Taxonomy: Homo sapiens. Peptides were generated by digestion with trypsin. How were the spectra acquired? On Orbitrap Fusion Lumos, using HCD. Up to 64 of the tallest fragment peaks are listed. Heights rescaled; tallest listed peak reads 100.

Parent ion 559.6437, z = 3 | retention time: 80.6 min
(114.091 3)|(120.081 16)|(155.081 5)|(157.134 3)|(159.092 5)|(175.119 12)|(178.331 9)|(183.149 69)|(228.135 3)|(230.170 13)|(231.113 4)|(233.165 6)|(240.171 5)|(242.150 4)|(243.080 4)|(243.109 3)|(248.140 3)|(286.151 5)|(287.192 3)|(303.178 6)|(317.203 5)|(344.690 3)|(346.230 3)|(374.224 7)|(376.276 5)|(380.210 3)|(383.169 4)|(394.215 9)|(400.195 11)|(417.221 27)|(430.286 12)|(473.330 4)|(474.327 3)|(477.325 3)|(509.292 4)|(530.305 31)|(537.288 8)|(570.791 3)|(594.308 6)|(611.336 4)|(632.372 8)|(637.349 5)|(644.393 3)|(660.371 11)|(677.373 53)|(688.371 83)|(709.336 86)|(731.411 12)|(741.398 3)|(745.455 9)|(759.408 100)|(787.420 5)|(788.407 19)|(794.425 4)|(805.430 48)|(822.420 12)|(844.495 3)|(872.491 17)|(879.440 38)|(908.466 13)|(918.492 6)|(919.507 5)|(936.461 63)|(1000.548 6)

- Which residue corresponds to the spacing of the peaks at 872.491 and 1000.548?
  The two peaks differ by 128.057; this matches glutamine (Q), residue mass 128.059.

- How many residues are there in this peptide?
  A total of 12 residues.

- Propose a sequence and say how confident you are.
  [+229.1629]-SLEEAIQFINQR
Confidence: 99%

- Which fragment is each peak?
    120.08 imm(F)
  175.12 y1
  228.14 internal-IN
  230.17 tag ion
  242.15 internal-IQ
  243.11 internal-NQ
  286.15 y2-NH3
  303.18 y2
  317.20 b1
  400.20 y3-NH3
  417.22 y3
  430.29 b2
  530.31 y4
  677.37 y5
  688.37 b4
  731.41 a5
  741.40 b5-H2O
  759.41 b5
  788.41 y6-NH3
  805.43 y6
  844.50 a6
  872.49 b6
  1000.55 b7

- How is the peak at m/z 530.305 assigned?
  The peak at m/z 530.305 is assigned to y4, which represents the last 4 residues (INQR), charge 1+.

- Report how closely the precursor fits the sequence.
  Expected m/z 559.6438; deviation -0.2 ppm.